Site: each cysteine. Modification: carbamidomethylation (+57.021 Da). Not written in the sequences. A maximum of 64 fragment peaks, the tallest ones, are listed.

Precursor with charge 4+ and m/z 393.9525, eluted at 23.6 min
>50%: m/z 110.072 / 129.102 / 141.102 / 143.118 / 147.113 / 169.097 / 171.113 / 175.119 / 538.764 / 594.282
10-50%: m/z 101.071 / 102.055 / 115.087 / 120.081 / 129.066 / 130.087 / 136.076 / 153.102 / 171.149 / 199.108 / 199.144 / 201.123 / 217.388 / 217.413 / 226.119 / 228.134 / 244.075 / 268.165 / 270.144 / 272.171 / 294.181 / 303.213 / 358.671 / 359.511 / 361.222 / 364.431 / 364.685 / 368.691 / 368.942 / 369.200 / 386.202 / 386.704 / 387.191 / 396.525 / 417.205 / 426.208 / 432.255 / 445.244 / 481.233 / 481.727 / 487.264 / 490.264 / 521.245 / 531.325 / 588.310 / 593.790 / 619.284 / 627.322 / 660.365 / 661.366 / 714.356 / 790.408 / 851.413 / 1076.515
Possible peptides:
1. TPAVQPQHSHESVR - near certain, 99%
Molecular formula: C66H105N23O22
Monoisotopic mass: 1571.7805 Da
Mass error: +0.3 ppm
Matched intensity: 44%
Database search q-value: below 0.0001
From protein: Protein FAM131B (FAM131B, Q86XD5)
Neutral mass: 1571.781 Da
Residues the ladder does not order: V4-Q5, P6-Q7, S12-V13
Fragment assignments: 175.119 = y1 | 361.222 = y3 | 490.264 = y4 | 627.322 = y5 | 714.356 = y6 | 851.413 = y7 | 426.208 = y7²⁺ | 1076.515 = y9 | 538.764 = y9²⁺ | 359.511 = y9³⁺ | 368.691 = y13⁴⁺ | 199.108 = b2 | 270.144 = b3 | 417.205 = y7-H2O²⁺ | 481.233 = y8-H2O²⁺ | 481.727 = y8-NH3²⁺ | 593.790 = y10-H2O²⁺ | 594.282 = y10-NH3²⁺ | 171.113 = a2 | 268.165 = int. PAV | 101.071 = immonium Q | 102.055 = immonium E | 110.072 = immonium H | 368.942 = y13⁴⁺ iso1

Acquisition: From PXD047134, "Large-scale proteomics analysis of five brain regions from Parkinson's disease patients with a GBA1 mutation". The sample material stems from Homo sapiens. Recorded for this sample: material: brain tissue; clinical group: idiopathic Parkinson's disease. The digest was prepared with trypsin. The mass spectrometer used was Q Exactive HF, with HCD as the fragmentation method.